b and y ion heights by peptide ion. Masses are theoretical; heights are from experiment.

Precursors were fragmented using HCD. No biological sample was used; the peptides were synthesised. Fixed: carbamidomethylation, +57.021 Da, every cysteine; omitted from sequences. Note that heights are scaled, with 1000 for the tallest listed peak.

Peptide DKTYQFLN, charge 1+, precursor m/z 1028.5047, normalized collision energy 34
133.061	338 [y1]
244.129	1000 [b2]
246.145	310 [y2]
345.177	958 [b3]
508.240	535 [b4]
521.272	253 [y4]
636.299	507 [b5]
684.335	56 [y5]
783.367	479 [b6]
896.451	394 [b7]
913.478	42 [y7]

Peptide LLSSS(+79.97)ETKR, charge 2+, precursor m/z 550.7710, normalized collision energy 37
175.119	870 [y1]
227.175	1000 [b2]
303.214	120 [y2]
314.207	130 [b3]
404.262	380 [y3]
437.687	300 [y7^2+]
494.229	190 [y8^2+]
533.304	480 [y4]
700.303	100 [y5]
874.367	560 [y7]
987.451	80 [y8]

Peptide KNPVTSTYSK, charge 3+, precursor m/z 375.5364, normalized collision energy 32
147.113	470 [y1]
199.108	90 [y3^2+]
234.145	1000 [y2]
243.145	310 [b2]
340.198	450 [b3]
397.208	580 [y3]
439.266	400 [b4]
498.256	380 [y4]
540.314	30 [b5]
585.288	500 [y5]
686.336	300 [y6]

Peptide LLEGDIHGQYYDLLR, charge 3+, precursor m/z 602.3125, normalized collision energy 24
175.119	20 [y1]
227.175	380 [b2]
356.218	30 [b3]
401.287	50 [y3]
516.314	20 [y4]
582.793	100 [y9^2+]
639.336	110 [y10^2+]
679.377	20 [y5]
696.849	20 [y11^2+]
725.360	250 [y12^2+]
789.881	1000 [y13^2+]
842.441	20 [y6]
846.423	240 [y14^2+]
1027.521	60 [y8]
1164.580	20 [y9]

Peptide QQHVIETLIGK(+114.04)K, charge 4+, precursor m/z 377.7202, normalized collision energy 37
147.113	160 [y1]
187.124	40 [y4^3+]
195.129	20 [y2^2+]
247.130	10 [b4^2+]
257.124	30 [b2]
303.672	10 [b5^2+]
368.193	20 [b6^2+]
372.233	30 [y9^3+]
389.251	1000 [y2]
394.183	340 [b3]
446.272	270 [y3]
493.252	180 [b4]
559.356	110 [y4]
606.336	50 [b5]
672.440	10 [y5]
735.378	50 [b6]
836.426	40 [b7]

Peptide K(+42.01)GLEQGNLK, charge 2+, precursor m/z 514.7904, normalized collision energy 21
147.113	540 [y1]
228.134	730 [b2]
260.197	230 [y2]
341.218	760 [b3]
374.240	50 [y3]
431.261	460 [y4]
470.261	430 [b4]
559.320	640 [y5]
598.320	220 [b5]
688.362	1000 [y6]
769.384	230 [b7]
801.446	570 [y7]
858.468	820 [y8]
882.468	250 [b8]

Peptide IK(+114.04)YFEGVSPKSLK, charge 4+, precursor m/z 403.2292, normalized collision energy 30
147.113	430 [y1]
159.113	40 [y4^3+]
178.618	20 [b2^2+]
260.197	80 [y2]
286.692	190 [y5^2+]
330.208	560 [y6^2+]
347.229	280 [y3]
356.229	130 [b2]
379.742	80 [y7^2+]
408.253	600 [y8^2+]
472.774	350 [y9^2+]
475.324	140 [y4]
499.608	20 [y12^3+]
519.293	260 [b3]
546.308	220 [y10^2+]
572.377	930 [y5]
627.840	80 [y11^2+]
659.409	1000 [y6]
666.361	100 [b4]
758.477	90 [y7]
795.404	30 [b5]
815.499	490 [y8]
944.541	220 [y9]
1091.609	40 [y10]

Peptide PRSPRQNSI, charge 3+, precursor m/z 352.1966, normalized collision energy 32
132.102	140 [y1]
219.134	40 [y2]
254.161	120 [b2]
297.677	250 [b5^2+]
341.193	50 [b3]
361.706	240 [b6^2+]
401.214	10 [y7^2+]
418.728	1000 [b7^2+]
438.246	10 [b4]
462.244	470 [b8^2+]
594.347	20 [b5]

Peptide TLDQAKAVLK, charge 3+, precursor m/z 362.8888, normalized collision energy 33
147.113	1000 [y1]
215.139	100 [b2]
260.197	350 [y2]
279.702	20 [y5^2+]
330.166	20 [b3]
359.265	140 [y3]
379.250	50 [y7^2+]
430.302	330 [y4]
436.764	330 [y8^2+]
493.306	80 [y9^2+]
558.397	210 [y5]
629.434	450 [y6]
657.357	60 [b6]
728.394	30 [b7]
757.493	60 [y7]
872.520	110 [y8]